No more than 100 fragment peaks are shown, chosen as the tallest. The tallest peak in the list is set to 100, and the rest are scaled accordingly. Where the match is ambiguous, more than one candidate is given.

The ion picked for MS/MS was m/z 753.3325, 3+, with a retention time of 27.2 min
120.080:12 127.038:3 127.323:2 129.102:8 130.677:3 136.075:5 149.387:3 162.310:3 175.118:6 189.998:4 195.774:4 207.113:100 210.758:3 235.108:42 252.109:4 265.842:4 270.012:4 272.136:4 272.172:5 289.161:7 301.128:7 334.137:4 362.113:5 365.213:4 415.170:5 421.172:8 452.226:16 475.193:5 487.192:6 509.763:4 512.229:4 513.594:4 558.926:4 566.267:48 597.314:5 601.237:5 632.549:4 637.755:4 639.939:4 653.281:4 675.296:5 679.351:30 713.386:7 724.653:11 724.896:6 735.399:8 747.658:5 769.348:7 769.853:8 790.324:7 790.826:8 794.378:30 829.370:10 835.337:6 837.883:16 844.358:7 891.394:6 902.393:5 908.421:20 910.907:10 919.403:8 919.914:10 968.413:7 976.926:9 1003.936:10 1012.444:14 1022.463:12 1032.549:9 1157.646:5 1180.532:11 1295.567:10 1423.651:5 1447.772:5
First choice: SFADYHNKDGTNNDINYNR (99%)
Chemical formula: C95H136N30O35
Matched intensity: 74%
Cleavages seen: 16 of 18
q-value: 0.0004
Observed mass: 2256.976 Da
Residues whose order the peaks leave open: S1-F2, G10-T11
Peak assignments: 120.080 [imm(F)]; 136.075 [imm(Y)]; 175.118 [y1]; 207.113 [a2]; 235.108 [b2]; 252.109 [HN internal]; 272.136 [y2-NH3]; 289.161 [y2]; 301.128 [YH internal]; 334.137 [FAD internal]; 415.170 [YHN internal]; 421.172 [b4]; 452.226 [y3]; 487.192 [ADYH internal]; 566.267 [y4]; 675.296 [y17 3+]; 679.351 [y5]; 747.658 [precursor-NH3 3+]; 769.348 [y13 2+]; 769.853 [y13 2+ iso1]; 790.324 [b14 2+]; 790.826 [b14 2+ iso1]; 794.378 [y6]; 829.370 [y14-NH3 2+]; 835.337 [b7]; 837.883 [y14 2+]; 891.394 [y7-NH3]; 908.421 [y7]; 910.907 [y15-NH3 2+]; 968.413 [y16-NH3 2+]; 976.926 [y16 2+]; 1003.936 [y17-NH3 2+]; 1012.444 [y17 2+]; 1022.463 [y8]; 1180.532 [y10]; 1295.567 [y11]; 1423.651 [y12]

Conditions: The proteins underwent trypsin digestion. Mass spectrometer used: Orbitrap Fusion.